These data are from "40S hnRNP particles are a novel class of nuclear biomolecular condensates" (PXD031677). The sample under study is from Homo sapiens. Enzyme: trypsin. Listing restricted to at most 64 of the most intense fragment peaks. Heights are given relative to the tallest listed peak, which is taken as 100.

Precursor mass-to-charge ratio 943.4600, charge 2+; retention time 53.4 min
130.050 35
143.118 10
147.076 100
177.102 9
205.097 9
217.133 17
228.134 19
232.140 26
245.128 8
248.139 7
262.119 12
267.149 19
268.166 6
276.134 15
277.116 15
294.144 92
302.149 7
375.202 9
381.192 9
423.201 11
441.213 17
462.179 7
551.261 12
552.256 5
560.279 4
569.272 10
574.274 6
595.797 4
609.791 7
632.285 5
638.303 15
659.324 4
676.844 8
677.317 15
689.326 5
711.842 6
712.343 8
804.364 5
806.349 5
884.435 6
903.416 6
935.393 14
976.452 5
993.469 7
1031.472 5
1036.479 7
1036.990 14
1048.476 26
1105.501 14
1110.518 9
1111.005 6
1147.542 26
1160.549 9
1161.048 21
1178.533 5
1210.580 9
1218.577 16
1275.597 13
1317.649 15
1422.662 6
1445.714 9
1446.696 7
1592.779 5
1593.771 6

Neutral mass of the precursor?
Multiplying (m/z − 1.00728) by 2 gives a neutral mass of 1884.905 Da.

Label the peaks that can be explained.
y1+ +Q at 147.076; y2+ +F at 294.144; y3+ +F at 441.213; y4+ +Q at 569.272; b3+ +GLP at 268.166; b6+ +FGC(cam) at 632.285; b9+ +SKE at 976.452; b10+ +E at 1105.501; b11+ +I at 1218.577; b11++ at 609.791; b12+ +V at 1317.649; b12++ at 659.324; b13+ +Q at 1445.714; b14+ +F at 1592.779; y1-NH3+ at 130.050; y2-H2O+ at 276.134; y2-NH3+ at 277.116; y3-H2O+ at 423.201; y4-H2O+ at 551.261; a2+ at 143.118; FG-CO internal at 177.102; FG internal at 205.097; PF-CO internal at 217.133; VQ internal at 228.134; PF internal at 245.128; PFG internal at 302.149; VQF internal at 375.202; PFGC(cam) internal at 462.179; b14+ isotope at 1593.771

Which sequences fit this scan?
- GLPFGC(cam)SKEEIVQFFQ	0.99

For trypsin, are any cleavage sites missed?
1, C-terminal to K8.

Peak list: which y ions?
y1, y2, y3 and y4.